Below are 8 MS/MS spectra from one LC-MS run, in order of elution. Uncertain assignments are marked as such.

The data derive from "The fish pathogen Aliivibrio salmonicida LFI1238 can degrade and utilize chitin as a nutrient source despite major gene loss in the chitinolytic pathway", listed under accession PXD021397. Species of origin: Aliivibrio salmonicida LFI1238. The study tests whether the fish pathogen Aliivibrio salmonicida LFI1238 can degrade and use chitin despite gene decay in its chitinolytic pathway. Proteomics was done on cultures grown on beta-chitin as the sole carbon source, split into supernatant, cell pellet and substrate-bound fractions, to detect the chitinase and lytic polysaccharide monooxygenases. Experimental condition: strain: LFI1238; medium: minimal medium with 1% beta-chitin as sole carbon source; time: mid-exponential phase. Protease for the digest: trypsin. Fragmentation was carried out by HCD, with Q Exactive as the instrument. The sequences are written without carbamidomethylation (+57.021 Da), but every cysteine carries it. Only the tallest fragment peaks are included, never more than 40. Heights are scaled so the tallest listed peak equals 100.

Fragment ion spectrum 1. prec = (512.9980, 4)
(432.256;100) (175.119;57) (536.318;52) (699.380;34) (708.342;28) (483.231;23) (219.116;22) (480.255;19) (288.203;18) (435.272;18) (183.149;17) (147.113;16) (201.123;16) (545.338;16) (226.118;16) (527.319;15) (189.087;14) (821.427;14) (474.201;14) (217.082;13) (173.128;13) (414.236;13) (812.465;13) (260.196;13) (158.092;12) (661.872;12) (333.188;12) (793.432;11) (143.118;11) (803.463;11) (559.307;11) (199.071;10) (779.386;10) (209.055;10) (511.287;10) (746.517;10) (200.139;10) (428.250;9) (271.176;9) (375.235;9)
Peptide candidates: unidentified

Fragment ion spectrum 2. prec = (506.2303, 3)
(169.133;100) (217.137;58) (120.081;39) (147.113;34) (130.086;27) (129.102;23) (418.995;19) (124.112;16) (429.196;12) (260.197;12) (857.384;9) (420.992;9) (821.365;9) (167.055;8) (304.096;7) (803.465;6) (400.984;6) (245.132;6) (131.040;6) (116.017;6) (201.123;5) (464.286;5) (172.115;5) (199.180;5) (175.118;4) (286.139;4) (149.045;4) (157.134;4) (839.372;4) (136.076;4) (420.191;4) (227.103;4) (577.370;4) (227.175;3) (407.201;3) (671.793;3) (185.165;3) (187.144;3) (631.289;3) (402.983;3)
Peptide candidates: unassigned

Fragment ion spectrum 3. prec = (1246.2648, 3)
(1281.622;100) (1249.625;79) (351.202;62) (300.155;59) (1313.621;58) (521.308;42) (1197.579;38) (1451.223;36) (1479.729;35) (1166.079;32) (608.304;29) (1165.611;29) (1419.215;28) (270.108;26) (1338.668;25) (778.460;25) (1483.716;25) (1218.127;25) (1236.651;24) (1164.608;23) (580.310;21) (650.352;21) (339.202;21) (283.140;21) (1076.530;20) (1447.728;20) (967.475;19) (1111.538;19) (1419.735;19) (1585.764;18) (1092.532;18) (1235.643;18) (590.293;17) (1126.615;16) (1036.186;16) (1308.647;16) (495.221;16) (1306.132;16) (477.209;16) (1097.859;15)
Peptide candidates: no confident match

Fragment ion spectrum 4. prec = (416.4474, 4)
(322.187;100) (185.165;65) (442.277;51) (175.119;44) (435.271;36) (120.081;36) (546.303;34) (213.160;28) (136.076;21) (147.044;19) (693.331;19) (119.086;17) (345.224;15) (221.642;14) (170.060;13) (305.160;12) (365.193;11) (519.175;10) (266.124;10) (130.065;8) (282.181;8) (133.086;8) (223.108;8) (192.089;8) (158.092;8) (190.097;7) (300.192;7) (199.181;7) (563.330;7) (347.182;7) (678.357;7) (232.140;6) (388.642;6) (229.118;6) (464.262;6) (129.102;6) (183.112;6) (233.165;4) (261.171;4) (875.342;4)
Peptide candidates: not identified

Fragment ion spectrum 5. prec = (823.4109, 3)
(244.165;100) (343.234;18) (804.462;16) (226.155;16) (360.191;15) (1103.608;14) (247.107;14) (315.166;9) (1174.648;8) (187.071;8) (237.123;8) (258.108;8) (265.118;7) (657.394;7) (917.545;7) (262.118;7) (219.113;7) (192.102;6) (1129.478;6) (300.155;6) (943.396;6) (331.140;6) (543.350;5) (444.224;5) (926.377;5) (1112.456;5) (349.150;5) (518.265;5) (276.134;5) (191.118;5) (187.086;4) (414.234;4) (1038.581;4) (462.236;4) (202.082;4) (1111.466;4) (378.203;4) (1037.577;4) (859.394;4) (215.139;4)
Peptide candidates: unidentified

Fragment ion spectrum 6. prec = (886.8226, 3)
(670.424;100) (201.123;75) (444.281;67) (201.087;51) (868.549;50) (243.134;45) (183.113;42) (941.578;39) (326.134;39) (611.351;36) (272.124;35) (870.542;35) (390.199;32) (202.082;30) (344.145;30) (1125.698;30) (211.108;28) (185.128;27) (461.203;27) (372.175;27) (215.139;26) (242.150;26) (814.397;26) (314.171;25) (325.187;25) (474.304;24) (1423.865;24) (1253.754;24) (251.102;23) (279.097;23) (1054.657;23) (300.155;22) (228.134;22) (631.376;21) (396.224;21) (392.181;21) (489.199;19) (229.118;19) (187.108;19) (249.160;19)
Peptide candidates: unassigned

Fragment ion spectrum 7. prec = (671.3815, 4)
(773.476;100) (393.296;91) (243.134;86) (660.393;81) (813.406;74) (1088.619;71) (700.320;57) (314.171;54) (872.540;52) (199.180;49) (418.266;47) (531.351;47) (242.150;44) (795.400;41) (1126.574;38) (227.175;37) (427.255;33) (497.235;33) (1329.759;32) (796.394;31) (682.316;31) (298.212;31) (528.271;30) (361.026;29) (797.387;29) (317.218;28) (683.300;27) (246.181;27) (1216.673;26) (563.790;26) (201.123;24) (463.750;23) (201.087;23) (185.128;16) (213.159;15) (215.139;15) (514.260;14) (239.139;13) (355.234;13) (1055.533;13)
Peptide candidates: no reliable match

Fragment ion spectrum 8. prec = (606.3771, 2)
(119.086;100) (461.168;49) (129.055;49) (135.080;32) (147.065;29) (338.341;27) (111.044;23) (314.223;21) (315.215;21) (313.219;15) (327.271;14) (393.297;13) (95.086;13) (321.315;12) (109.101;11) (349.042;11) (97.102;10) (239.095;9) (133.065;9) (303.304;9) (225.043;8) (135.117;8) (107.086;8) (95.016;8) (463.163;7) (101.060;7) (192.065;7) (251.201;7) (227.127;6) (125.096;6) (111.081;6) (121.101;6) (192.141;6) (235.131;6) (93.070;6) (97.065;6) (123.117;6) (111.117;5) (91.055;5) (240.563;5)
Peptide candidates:
1. VITNLVVNAIR 0.60
2. other 0.40
Annotation: -